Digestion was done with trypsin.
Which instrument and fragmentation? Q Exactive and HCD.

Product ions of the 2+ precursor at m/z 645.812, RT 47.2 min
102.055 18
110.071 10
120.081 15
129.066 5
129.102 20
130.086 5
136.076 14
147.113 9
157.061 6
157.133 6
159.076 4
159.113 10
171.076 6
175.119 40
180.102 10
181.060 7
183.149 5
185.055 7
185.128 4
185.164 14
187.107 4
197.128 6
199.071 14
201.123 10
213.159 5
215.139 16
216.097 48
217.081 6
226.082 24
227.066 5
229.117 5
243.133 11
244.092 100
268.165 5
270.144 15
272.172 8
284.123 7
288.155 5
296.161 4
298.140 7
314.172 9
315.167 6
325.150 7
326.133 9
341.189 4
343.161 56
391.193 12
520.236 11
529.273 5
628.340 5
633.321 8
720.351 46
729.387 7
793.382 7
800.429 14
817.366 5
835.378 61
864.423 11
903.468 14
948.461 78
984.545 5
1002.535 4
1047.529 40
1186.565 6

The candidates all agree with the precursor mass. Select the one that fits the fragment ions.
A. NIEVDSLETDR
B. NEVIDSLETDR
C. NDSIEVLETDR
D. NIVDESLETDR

Pick B, NEVIDSLETDR. Matched b and y ions: 6 for A, 10 for B, 4 for C and 5 for D.

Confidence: 0.99
Marked peaks: immonium E 102.055 | y1 175.119 | internal-VI-CO 185.164 | internal-TD-H2O 199.071 | internal-SL 201.123 | internal-VI 213.159 | internal-LE-CO 215.139 | a2 216.097 | internal-TD 217.081 | b2-H2O 226.082 | b2-NH3 227.066 | internal-EV 229.117 | internal-LE 243.133 | b2 244.092 | a3 315.167 | b3-H2O 325.150 | b3-NH3 326.133 | b3 343.161 | y3 391.193 | y4 520.236 | y5 633.321 | y6 720.351 | y7-H2O 817.366 | y7 835.378 | y8 948.461 | y9 1047.529